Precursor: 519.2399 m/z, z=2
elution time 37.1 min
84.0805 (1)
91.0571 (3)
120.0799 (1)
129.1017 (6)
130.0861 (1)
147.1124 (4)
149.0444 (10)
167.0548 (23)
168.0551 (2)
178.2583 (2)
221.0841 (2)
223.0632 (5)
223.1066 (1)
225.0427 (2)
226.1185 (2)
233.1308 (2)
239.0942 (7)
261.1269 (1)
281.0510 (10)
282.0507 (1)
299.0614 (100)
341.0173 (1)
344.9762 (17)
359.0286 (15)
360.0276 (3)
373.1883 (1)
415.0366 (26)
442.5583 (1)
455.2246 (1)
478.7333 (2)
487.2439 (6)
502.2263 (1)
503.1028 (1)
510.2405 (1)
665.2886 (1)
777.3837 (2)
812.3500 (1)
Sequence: D[Dehydrated]KFENM[Oxidation]GAK (confidence 0.40)
Observed mass: 1036.465 Da
Identified fragments:
129.1017  y1-H2O+
147.1124  y1+
226.1185  b2+
373.1883  b3+
510.2405  parent-H2O++
812.3500  y7+
502.2263  b4+
665.2886  y6+
130.0861  y1-NH3+
120.0799  immonium F
84.0805  immonium K-NH3

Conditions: Experimental condition: organism: Saccharomyces cerevisiae. Enzyme used for proteolysis: trypsin. The technique used to fragment the peptides was HCD.